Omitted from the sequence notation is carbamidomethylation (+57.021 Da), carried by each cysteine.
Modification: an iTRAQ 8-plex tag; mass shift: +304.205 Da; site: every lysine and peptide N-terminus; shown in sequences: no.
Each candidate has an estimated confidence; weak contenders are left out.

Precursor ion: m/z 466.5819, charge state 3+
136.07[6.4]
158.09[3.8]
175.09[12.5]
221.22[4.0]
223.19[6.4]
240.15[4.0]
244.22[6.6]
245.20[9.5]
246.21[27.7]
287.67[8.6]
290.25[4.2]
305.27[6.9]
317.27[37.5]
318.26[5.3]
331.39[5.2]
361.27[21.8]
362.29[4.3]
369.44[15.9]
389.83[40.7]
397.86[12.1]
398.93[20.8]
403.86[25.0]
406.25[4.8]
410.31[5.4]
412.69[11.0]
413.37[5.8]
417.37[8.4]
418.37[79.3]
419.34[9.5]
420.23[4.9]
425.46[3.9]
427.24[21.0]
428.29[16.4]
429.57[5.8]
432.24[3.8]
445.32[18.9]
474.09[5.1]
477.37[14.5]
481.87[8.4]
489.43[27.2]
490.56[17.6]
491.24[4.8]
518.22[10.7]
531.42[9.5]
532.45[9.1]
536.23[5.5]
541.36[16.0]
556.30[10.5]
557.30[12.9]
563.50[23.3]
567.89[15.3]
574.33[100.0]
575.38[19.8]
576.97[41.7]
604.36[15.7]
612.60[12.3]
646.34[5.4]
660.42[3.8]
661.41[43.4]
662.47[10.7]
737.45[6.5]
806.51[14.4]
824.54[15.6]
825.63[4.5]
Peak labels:
175.09 → y1 +R
246.21 → y2 +A
317.27 → y3 +A
445.32 → y4 +Q
223.19 → y4 2+
574.33 → y5 +E
287.67 → y5 2+
737.45 → y6 +Y
369.44 → y6 2+
397.86 → y7 2+ +G
418.37 → b1 +I
489.43 → b2 +A
604.36 → b3 +D
661.41 → b4 +G
824.54 → b5 +Y
412.69 → b5 2+
477.37 → b6 2+ +E
541.36 → b7 2+ +Q
576.97 → b8 2+ +A
612.60 → b9 2+ +A
556.30 → y5-H2O
557.30 → y5-NH3
806.51 → b5-H2O
403.86 → b5-H2O 2+
567.89 → b8-H2O 2+
136.07 → imm(Y)
419.34 → b1 iso1
575.38 → y5 iso1
662.47 → b4 iso1
825.63 → b5 iso1
Putative peptide: IADGYEQAAR 0.99
PTMs: only the fixed ones
Molecular formula: C53[13C]7H96N17[15N]O20
Precursor error: -1.1 ppm
Explained intensity: 67%
Backbone bonds with an ion: 9 of 9
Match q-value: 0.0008
Observed mass: 1396.724 Da
Order taken from the database: none

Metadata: The sample analysed here came from Rattus rattus. The sample: material: INS-1E insulinoma cells; strain: INS-1E. Digested with trypsin. Acquired on LTQ Orbitrap Velos with CID. Fragment tolerance: 0.5 m/z.